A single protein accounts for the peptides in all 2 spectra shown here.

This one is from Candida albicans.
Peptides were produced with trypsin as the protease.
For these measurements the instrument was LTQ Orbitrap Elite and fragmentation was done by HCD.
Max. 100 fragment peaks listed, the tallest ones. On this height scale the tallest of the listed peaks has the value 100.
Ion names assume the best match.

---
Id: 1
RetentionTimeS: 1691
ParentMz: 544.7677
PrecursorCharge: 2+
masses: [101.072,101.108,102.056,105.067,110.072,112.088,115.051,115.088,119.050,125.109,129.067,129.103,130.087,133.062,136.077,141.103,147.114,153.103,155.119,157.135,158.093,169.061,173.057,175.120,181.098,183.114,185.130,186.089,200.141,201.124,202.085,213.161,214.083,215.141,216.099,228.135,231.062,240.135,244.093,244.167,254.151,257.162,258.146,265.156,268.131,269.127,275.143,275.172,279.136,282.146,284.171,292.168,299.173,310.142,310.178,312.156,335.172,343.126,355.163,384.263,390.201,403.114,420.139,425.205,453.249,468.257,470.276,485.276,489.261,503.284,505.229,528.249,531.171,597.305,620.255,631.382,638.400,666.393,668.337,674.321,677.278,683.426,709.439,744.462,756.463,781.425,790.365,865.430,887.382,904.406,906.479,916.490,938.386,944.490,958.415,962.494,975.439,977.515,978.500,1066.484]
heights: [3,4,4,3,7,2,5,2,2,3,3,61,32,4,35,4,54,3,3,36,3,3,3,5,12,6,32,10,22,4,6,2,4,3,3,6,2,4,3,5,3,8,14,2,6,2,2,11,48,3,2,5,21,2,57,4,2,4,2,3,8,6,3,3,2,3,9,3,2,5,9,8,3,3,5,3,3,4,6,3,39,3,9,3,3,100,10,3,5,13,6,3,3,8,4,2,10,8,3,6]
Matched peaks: 129.103 -> y1-H2O, 147.114 -> y1, 677.278 -> y6, 157.135 -> a2, 185.130 -> b2, 130.087 -> y1-NH3, 299.173 -> b3, 258.146 -> y2-NH3, 904.406 -> y8, 275.172 -> y2, 975.439 -> y9, 790.365 -> y7, 505.229 -> y4, 257.162 -> y2-H2O, 390.201 -> y3, 403.114 -> GDDD internal, 887.382 -> y8-NH3, 620.255 -> y5, 101.108 -> imm K, 958.415 -> y9-NH3, 282.146 -> b3-NH3, 101.072 -> imm Q
Putative IDs: {"IANIGDDDQK": 0.99}

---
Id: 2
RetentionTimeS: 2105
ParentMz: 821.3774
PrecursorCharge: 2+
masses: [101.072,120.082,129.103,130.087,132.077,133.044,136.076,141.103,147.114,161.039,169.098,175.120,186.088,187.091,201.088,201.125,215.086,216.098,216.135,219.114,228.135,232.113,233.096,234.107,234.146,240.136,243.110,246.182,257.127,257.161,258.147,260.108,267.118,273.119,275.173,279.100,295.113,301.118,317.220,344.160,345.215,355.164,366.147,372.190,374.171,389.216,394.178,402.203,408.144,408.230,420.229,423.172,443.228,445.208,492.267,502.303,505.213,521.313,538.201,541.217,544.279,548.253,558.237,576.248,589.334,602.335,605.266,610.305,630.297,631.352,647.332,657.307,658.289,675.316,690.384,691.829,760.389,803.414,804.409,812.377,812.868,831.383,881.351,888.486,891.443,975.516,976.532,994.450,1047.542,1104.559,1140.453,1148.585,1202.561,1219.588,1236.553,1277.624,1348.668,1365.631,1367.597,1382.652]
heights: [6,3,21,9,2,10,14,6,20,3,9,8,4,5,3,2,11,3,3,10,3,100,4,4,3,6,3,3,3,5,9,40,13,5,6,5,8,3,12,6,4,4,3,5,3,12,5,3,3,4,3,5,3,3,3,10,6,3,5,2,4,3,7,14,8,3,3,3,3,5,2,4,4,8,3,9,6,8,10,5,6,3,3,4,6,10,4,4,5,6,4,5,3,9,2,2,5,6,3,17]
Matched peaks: 232.113 -> a2, 260.108 -> b2, 129.103 -> y1-H2O, 147.114 -> y1, 1382.652 -> y11, 136.076 -> imm Y, 389.216 -> y3, 502.303 -> y4, 133.044 -> a1, 975.516 -> y8, 258.147 -> y2-NH3, 691.829 -> y11(2+), 1219.588 -> y10, 130.087 -> y1-NH3, 760.389 -> y6, 275.173 -> y2, 812.868 -> parent-NH3(2+), 101.072 -> imm Q, 1365.631 -> y11-NH3, 1104.559 -> y9, 423.172 -> b3, 257.161 -> y2-H2O, 372.190 -> y3-NH3, 812.377 -> parent-H2O(2+), 538.201 -> b4, 279.100 -> YD internal, 888.486 -> y7, 1140.453 -> b9, 228.135 -> IN internal, 1367.597 -> b11, 1202.561 -> y10-NH3, 408.144 -> YDE internal, 216.135 -> SK internal, 243.110 -> NQ internal
Putative IDs: {"C(+57.02)VYDESKEEINQK": 0.99}

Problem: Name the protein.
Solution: ABC1 atypical kinase-like domain-containing protein (CAALFM_C501490CA, A0A1D8PN63).

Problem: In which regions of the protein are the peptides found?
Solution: IANIGDDDQK (449-458), CVYDESKEEINQK (553-565).

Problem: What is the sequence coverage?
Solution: 23 of its 603 residues (4%).